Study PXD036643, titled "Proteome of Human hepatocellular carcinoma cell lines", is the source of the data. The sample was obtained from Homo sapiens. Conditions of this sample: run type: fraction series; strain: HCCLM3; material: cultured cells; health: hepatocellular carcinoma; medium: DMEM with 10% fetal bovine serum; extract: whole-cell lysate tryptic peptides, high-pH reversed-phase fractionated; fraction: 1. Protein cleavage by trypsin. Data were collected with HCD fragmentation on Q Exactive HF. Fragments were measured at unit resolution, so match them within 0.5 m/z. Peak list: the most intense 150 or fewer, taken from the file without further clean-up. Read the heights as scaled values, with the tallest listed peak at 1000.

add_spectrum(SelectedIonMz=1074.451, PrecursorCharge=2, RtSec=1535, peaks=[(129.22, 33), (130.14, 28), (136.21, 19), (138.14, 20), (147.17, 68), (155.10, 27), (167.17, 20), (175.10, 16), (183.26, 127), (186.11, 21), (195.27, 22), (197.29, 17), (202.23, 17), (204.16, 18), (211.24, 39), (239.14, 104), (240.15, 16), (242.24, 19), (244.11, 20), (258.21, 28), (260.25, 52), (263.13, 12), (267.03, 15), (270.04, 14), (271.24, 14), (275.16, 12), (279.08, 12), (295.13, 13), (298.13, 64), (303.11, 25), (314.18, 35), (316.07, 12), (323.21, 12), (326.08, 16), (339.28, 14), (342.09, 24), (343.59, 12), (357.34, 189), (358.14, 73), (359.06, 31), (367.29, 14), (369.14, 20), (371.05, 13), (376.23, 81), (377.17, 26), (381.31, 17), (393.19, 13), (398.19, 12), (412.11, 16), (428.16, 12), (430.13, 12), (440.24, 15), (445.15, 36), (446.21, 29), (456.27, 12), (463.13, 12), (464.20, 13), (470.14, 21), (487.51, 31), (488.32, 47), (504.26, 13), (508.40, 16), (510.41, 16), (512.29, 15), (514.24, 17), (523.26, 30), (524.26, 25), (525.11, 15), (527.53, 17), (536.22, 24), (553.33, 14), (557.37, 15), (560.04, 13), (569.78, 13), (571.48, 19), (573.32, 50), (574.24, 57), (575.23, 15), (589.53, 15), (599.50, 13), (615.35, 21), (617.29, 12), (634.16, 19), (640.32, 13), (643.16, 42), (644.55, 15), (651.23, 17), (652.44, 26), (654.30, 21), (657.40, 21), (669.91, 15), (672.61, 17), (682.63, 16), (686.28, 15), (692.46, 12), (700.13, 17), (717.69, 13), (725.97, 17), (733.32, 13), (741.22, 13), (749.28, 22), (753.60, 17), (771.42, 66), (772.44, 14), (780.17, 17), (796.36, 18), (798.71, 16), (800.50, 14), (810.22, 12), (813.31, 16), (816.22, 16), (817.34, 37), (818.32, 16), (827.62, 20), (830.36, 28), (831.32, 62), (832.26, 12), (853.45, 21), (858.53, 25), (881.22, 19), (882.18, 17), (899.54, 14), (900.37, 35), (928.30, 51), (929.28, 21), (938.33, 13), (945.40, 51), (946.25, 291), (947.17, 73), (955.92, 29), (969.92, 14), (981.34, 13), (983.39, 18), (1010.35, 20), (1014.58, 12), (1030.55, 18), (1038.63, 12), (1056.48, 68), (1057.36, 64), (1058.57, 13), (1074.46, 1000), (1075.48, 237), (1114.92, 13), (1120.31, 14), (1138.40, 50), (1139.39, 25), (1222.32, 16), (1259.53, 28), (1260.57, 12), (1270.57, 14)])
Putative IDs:
- THHC(+57.02)SEEKEDEDYMPIK | 99%
Formula: C89H134N24O34S2; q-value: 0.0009; Protein match: Peptidyl-prolyl cis-trans isomerase-like 4 (PPIL4, Q8WUA2); Organism: Homo sapiens
Ions assigned: 129.22 = y1-H2O+; 136.21 = immonium Y; 147.17 = y1+; 211.24 = a2+; 239.14 = b2+; 242.24 = y2-H2O+; 260.25 = y2+; 339.28 = y3-H2O+; 357.34 = y3+; 376.23 = b3+; 377.17 = b3+ iso1; 488.32 = y4+; 536.22 = b4+; 853.45 = a7+; 1138.40 = b9+; 1139.39 = b9+ iso1